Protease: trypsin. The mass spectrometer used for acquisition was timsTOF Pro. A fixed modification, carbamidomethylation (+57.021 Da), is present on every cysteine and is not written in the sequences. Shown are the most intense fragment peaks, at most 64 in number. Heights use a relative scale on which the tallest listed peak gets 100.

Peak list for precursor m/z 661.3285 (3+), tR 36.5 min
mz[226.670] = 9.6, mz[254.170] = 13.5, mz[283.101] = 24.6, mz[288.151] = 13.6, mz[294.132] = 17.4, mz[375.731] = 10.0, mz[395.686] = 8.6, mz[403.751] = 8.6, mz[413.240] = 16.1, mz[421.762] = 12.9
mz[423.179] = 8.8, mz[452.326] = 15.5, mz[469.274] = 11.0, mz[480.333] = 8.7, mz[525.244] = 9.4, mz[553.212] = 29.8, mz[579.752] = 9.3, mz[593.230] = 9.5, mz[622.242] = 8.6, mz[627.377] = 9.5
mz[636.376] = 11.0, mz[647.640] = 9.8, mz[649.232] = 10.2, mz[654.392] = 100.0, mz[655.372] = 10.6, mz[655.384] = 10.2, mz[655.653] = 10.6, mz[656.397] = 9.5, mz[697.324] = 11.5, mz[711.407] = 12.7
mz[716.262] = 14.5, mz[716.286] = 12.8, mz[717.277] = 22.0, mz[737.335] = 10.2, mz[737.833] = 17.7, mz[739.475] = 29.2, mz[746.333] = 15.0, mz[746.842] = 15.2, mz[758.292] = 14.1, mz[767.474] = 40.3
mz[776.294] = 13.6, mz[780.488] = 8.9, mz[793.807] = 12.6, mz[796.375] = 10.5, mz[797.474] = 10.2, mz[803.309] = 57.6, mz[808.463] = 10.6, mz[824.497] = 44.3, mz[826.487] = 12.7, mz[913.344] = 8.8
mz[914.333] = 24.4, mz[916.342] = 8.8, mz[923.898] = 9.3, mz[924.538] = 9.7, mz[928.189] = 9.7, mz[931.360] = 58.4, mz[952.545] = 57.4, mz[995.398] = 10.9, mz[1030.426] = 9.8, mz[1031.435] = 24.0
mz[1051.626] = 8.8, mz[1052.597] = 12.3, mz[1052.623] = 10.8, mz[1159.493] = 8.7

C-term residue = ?
Histidine (H).

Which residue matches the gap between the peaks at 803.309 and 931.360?
For a gap of 128.051, the match is glutamine (Q), with residue mass 128.059.

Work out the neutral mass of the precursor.
It comes to 1980.964 Da, via (m/z − 1.00728) × 3.

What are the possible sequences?
#1 IRPISSIGQVQSYMEHH: confident

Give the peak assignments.
y4 553.212 | y5 716.286 | y6 803.309 | y7 931.360 | y8 1030.426 | y9(2+) 579.752 | b4 480.333 | b6 654.392 | b7 767.474 | b8 824.497 | b9 952.545 | b10 1051.626 | y7-17 914.333 | b6-18 636.376 | b7-17(2+) 375.731 | b8-18(2+) 403.751 | a7 739.475 | prec-17(3+) 655.653 | b10 iso1 1052.623

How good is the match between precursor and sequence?
The error is -10.2 ppm, given a calculated m/z of 661.3353.

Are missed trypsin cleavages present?
No, none.